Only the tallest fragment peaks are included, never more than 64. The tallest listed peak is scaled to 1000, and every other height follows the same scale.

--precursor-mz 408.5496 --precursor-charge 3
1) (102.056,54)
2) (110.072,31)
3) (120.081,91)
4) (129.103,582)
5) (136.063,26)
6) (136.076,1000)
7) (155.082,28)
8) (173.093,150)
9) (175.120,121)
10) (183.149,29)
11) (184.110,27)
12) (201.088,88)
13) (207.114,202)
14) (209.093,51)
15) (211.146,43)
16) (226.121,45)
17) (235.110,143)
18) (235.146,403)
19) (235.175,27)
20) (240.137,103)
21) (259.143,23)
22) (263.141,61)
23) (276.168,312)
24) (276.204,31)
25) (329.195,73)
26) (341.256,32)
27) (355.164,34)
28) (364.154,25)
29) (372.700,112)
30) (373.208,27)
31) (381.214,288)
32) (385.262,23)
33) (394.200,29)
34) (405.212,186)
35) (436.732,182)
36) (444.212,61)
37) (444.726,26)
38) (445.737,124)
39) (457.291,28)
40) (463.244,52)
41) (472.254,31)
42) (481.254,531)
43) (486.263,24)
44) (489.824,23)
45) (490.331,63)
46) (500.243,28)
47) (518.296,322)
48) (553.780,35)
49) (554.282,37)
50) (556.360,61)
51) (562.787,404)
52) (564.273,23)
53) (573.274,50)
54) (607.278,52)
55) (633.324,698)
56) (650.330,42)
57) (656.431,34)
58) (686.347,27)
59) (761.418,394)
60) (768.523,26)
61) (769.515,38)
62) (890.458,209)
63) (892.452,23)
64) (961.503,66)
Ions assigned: 175.12 = y1 +R, 276.17 = y2 +T, 405.21 = y3 +E, 518.30 = y4 +I, 633.32 = y5 +D, 761.42 = y6 +K, 381.21 = y6++, 890.46 = y7 +E, 445.74 = y7++, 961.50 = y8 +A, 481.25 = y8++, 562.79 = y9++ +Y, 263.14 = b2 +VY, 259.14 = y2-NH3, 372.70 = y6-NH3++, 436.73 = y7-H2O++, 472.25 = y8-H2O++, 553.78 = y9-H2O++, 235.15 = a2, 173.09 = internal AE-CO, 201.09 = internal AE, 207.11 = internal YA-CO, 235.11 = internal YA, 364.15 = internal YAE, 444.21 = internal AEKD, 102.06 = immonium E, 136.08 = immonium Y, 554.28 = y9-H2O++ 13C
Candidate sequences:
1. VYAEKDIETR [confident, 99%]
Modifications: none
Precursor error: +6.2 ppm
Intensity explained: 76%
Protein match: ATP-dependent zinc metalloprotease FtsH (ftsH, A0A4P6HID3)
Residues: 150-159
Order taken from the database: none

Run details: Sample details: material: cells; genotype: wild type; treatment: electron donor: ethanol; dose: 20 mM; medium: sulfate basal medium with cobalt and vitamin B12; time: mid-exponential phase. Proteins were subjected to digestion with trypsin. Acquired on Orbitrap Exploris 480 with HCD.